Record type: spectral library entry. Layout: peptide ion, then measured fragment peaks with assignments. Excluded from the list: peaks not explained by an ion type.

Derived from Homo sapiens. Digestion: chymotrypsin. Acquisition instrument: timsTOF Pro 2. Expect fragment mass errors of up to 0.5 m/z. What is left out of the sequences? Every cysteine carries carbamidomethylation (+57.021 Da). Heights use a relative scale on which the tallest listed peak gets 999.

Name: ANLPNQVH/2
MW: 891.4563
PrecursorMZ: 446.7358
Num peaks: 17
255.2 63 y2
297.7 136 y5^2
299.2 42 b3
354.2 61 y6^2
365.2 62 y3-H2O
383.2 32 y3
411.3 78 y7^2
480.2 60 y4-NH3
497.3 201 y4
498.3 80 y4 iso1
576.3 72 y5-H2O
577.3 106 y5-NH3
578.3 46 y5-NH3 iso1
594.3 999 y5
690.4 22 y6-NH3
707.4 123 y6
708.4 49 y6 iso1
Estimated confidence: confident

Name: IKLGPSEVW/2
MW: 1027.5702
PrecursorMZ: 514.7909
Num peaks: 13
205.1 69 y1
304.2 79 y2
384.2 78 a4
412.3 90 b4
449.3 68 y8-H2O^2
617.3 146 y5
707.4 87 b7-H2O
708.4 99 b7-NH3
725.4 593 b7
726.4 319 b7 iso1
787.4 184 y7
788.4 101 y7 iso1
824.5 999 b8
Estimated confidence: confident

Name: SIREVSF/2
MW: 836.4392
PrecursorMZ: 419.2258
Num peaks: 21
253.2 74 y2
357.3 156 b3
458.3 230 a4
468.3 82 b4-H2O
469.3 107 b4-NH3
486.3 793 b4
487.3 128 b4 iso1
557.4 33 a5
567.3 35 b5-H2O
568.4 54 b5-NH3
585.4 999 b5
586.4 373 b5 iso1
619.3 103 y5-H2O
620.3 129 y5-NH3
637.3 506 y5
638.4 143 y5 iso1
654.4 471 b6-H2O
672.4 991 b6
673.4 362 b6 iso1
732.4 63 y6-H2O
750.4 71 y6
Estimated confidence: confident

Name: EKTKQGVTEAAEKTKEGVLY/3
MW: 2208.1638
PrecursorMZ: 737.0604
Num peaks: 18
359.2 110 b3
487.3 60 b4
569.3 87 y10^2
636.8 58 b12^2
669.4 58 y12^2
672.4 87 b6
677.1 375 b19^3
694.4 82 y19^3
708.4 112 y6
731.4 999 p-H2O^3
753.4 60 b7-H2O
771.5 95 b7
797.9 60 y15^2
809.4 96 y7
862.0 210 y16^2
880.0 104 b16^2
958.0 70 b18^2
976.5 103 y18^2
Estimated confidence: confident

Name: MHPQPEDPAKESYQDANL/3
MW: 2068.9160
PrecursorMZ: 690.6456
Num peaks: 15
246.2 102 y2
269.1 170 b2
494.2 336 b4
585.6 294 b15^3
630.8 82 b11^2
674.3 335 b12^2
685.0 176 p-H2O^3
720.3 136 b6
755.9 84 b13^2
819.9 355 b14^2
835.3 459 b7
836.4 275 b7 iso1
877.4 592 b15^2
912.9 999 b16^2
969.9 574 y17^2 or b17^2
Estimated confidence: confident

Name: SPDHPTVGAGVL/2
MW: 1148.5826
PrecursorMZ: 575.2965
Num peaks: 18
416.3 66 y5
437.2 82 b4
460.2 277 b10^2
534.3 121 b5
616.3 99 y7
635.3 177 b6
716.3 55 b7-H2O
734.4 103 b7
735.4 53 b7 iso1
791.4 183 b8
792.4 65 b8 iso1
862.4 245 b9
863.4 94 b9 iso1
891.4 85 a10
919.4 999 b10
920.4 579 b10 iso1
1018.5 232 b11
1019.5 72 b11 iso1
Estimated confidence: confident